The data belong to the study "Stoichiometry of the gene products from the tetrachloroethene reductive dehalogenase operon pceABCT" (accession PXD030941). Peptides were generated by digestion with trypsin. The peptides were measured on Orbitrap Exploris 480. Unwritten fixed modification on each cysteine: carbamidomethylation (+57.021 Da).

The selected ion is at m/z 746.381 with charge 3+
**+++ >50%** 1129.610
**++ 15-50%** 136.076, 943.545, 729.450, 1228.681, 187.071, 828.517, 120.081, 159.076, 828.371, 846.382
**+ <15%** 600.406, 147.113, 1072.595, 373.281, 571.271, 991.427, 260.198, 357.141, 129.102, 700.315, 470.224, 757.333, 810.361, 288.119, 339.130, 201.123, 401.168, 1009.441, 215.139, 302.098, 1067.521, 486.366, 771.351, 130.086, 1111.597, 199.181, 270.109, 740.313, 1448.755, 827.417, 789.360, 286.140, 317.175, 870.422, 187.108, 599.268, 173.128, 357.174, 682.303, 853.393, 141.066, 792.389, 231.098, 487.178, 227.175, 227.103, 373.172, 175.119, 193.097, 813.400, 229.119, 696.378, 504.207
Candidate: DATSLTEAGYVGEDVENILLK, probability 70%; else DATSLTEAGYVGEDVENIILK, probability 30%
The I/L forms fit the peaks equally well.
Precursor neutral mass: 2236.121 Da
Peak identities, taking the likeliest candidate: 147.113 = y1 +K | 260.198 = y2 +L | 373.281 = y3 +L | 486.366 = y4 +I | 600.406 = y5 +N | 729.450 = y6 +E | 828.517 = y7 +V | 943.545 = y8 +D | 1072.595 = y9 +E | 1129.610 = y10 +G | 1228.681 = y11 +V | 696.378 = y12^2 +Y | 1448.755 = y13 +G | 187.071 = b2 +DA | 288.119 = b3 +T | 789.360 = b8 | 846.382 = b9 +G | 1009.441 = b10 +Y | 129.102 = y1-18 | 130.086 = y1-17 | 1111.597 = y10-18 | 270.109 = b3-18 | 357.141 = b4-18 | 470.224 = b5-18 | 571.271 = b6-18 | 700.315 = b7-18 | 771.351 = b8-18 | 828.371 = b9-18 | 991.427 = b10-18 | 159.076 = a2 | 173.128 = internal SL-28 | 199.181 = internal IL-28 | 201.123 = internal SL | 215.139 = internal LT | 227.175 = internal IL | 229.119 = internal VE | 231.098 = internal TE | 286.140 = internal VGE | 302.098 = internal GED | 357.174 = internal ENI | 401.168 = internal VGED | 136.076 = immonium Y